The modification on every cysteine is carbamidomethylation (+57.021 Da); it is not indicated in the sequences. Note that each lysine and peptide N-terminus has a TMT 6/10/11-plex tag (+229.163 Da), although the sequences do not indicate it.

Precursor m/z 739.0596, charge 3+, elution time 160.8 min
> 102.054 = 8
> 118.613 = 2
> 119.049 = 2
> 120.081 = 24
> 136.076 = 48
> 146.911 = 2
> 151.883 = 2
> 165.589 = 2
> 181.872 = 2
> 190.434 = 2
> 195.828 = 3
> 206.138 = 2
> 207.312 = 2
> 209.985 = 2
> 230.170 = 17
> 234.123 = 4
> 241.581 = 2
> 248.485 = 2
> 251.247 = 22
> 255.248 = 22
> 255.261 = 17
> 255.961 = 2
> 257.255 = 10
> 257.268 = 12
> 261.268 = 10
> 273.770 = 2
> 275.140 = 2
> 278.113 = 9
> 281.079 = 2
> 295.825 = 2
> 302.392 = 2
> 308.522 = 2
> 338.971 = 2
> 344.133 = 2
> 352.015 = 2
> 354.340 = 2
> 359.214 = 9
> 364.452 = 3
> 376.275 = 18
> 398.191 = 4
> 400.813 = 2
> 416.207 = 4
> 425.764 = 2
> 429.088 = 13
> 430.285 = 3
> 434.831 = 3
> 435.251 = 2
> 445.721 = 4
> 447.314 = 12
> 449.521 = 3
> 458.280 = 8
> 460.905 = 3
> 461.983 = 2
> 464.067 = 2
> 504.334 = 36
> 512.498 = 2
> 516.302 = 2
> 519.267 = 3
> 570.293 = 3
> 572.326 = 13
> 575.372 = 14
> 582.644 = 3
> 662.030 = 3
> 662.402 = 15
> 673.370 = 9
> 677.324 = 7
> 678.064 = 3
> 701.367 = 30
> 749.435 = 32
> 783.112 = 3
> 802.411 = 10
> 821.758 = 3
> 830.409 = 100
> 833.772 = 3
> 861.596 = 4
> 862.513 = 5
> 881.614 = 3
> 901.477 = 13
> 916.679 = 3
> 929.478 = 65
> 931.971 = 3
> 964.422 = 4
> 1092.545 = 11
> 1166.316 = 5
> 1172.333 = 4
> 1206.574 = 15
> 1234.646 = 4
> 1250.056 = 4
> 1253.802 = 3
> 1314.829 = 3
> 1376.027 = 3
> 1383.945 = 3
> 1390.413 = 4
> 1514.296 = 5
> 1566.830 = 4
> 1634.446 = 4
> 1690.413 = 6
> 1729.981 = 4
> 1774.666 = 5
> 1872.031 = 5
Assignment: EVNEEVYNFLSSAGAK (99%)
Mods: only the fixed ones; Precursor error: -0.2 ppm; Intensity explained: 62%; Observed mass: 2214.157 Da; Residues the ladder does not order: none
Peaks accounted for: 376.275 y1+ | 447.314 y2+ | 504.334 y3+ | 575.372 y4+ | 662.402 y5+ | 749.435 y6+ | 862.513 y7+ | 359.214 b1+ | 458.280 b2+ | 572.326 b3+ | 701.367 b4+ | 830.409 b5+ | 929.478 b6+ | 1092.545 b7+ | 1206.574 b8+ | 430.285 a2+ | 673.370 a4+ | 802.411 a5+ | 901.477 a6+ | 278.113 int(YN) | 102.054 Imm-E | 120.081 Imm-F | 136.076 Imm-Y | 230.170 tag ion

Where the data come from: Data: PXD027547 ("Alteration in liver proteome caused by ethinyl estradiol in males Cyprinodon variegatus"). Sample source (organism): Cyprinodon variegatus. Recorded for this sample: run type: fraction series; material: liver; sex: male; TMT mix: 5 ethinyl estradiol 100 ng/L pools and 5 solvent control (DMSO) pools; time: 7 days exposure. Peptides were produced with trypsin as the protease. Run on LTQ Orbitrap Elite.